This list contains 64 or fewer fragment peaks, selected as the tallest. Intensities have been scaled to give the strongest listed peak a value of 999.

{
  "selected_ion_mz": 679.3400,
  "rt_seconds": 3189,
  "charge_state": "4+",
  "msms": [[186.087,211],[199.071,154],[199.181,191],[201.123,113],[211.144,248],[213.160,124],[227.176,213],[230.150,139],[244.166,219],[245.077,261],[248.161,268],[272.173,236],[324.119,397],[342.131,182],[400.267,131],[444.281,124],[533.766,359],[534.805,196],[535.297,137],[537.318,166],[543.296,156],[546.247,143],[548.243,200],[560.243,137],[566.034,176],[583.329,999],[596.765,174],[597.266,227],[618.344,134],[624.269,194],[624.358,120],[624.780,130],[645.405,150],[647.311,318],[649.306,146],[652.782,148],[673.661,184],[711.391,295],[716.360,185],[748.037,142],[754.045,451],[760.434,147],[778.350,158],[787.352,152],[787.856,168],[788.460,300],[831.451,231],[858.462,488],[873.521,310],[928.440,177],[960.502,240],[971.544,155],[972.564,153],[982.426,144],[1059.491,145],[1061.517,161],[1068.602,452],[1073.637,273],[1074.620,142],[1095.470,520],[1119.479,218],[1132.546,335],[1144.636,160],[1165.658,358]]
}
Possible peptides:
* EDPLPGGKGHDSTEEPPLFSSHKPR (confidence 0.99)
Modified residues: none; Formula: C118H180N34O40; Mass error: +7.8 ppm; Share of listed intensity explained: 33%; Cleavages seen: 11 of 24; Protein's organism: Homo sapiens; Measured neutral mass: 2713.331 Da; Residues the ladder does not order: E1-D2, P5-E15, S21-H22, P24-R25
Peaks accounted for: y10(2+) = 583.329, y7 = 858.462, y9 = 1068.602, y21(3+) = 754.045, b3-H2O = 324.119, y10 = 1165.658, y6 = 711.391, b2 = 245.077, y2 = 272.173, y9(2+) = 534.805, b3 = 342.131, y8 = 971.544, y3 = 400.267, y5 = 624.358

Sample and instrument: organism=Homo sapiens. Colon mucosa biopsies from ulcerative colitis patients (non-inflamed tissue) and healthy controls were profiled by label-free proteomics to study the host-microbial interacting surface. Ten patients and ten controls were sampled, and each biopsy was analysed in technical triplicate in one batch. The sample: material: colon mucosa biopsy (sigmoid); clinical group: ulcerative colitis (non-inflamed tissue); method: nanoLC C18, Q Exactive Plus, positive DDA, label-free. Fragmentation = HCD.